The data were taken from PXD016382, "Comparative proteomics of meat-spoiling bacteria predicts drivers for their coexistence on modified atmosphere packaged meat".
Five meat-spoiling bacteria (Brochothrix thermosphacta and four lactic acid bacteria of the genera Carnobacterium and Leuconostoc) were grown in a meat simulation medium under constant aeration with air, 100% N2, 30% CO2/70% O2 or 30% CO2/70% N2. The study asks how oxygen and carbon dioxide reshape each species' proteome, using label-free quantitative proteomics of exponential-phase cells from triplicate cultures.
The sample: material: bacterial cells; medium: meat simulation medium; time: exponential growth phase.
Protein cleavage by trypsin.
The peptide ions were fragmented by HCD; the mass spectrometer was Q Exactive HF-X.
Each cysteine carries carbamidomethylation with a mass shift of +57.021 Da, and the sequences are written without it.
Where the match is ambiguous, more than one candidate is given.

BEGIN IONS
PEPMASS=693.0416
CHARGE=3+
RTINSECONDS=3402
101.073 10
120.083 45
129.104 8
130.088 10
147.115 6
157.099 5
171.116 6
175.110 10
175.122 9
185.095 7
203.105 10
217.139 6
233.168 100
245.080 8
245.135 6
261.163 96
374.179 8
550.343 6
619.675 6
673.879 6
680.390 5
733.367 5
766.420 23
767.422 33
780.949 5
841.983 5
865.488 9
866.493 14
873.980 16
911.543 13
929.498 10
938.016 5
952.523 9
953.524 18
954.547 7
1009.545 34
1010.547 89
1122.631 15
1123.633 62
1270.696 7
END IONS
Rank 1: TTQGETIDQLKDVIQM[Oxidation]IK (high)
PTMs: oxidation on M16; Formula: C88H153N23O32S; Calculated mass: 2076.0773 Da; Explained intensity: 14%; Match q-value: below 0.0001; Species: Carnobacterium divergens; Observed mass: 2076.103 Da
Marked peaks: 873.980 [y(15)^2], 203.105 [b(2)], 130.088 [y(1)-NH3], 101.073 [Q immonium], 175.110 [a(2)], 929.498 [y(16)-NH3^2], 129.104 [y(1)-H2O], 185.095 [b(2)-H2O], 147.115 [y(1)], 673.879 [y(11)^2], 841.983 [y(15)-CH4SO^2], 780.949 [y(13)^2], 938.016 [y(16)^2]
Likely interfering peptide: IFIGSVSEYVIR, charge 2, m/z 691.90; its peaks: 175.122 [y(1)], 261.163 [b(2)], 550.343 [y(4)], 766.420 [y(6)], 865.488 [y(7)], 952.523 [y(8)], 1009.545 [y(9)], 1122.631 [y(10)]